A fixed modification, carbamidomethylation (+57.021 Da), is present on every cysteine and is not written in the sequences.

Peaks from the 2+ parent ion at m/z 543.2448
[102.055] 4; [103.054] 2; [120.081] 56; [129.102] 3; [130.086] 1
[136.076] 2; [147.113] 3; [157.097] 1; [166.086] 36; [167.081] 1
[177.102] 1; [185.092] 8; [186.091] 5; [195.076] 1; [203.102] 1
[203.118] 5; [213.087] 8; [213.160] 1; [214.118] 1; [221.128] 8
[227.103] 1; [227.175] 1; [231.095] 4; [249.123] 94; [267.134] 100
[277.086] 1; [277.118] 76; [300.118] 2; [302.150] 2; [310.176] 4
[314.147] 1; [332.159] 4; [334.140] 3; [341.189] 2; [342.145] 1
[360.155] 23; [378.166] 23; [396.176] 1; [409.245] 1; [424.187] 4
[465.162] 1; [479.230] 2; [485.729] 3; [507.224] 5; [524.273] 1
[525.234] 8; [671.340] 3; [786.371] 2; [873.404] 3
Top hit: DPSDFDVYK
Match probability: 0.99
PTMs: none
Molecular formula: C49H68N10O18
Calculated monoisotopic mass: 1084.4713 Da
Share of listed intensity explained: 19%
Bonds covered: 8 of 8
Observed mass: 1084.475 Da
Labelled peaks: 120.081 [imm F], 129.102 [y1-H2O+], 130.086 [y1-NH3+], 136.076 [imm Y], 147.113 [y1+], 185.092 [a2+], 195.076 [b2-H2O+], 213.087 [b2+], 300.118 [b3+], 310.176 [y2+], 409.245 [y3+], 485.729 [y8++], 524.273 [y4+], 671.340 [y5+], 786.371 [y6+], 873.404 [y7+]

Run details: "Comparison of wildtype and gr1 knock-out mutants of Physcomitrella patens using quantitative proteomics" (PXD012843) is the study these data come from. Sample: Physcomitrium patens. Conditions of this sample: material: protonema; treatment: high light; time: 1 h; mixed genotypes: wild type background (plastid roGFP2 sensor line) and gr1 knockout. Digestion: trypsin. MS/MS on Q Exactive, fragmentation by HCD.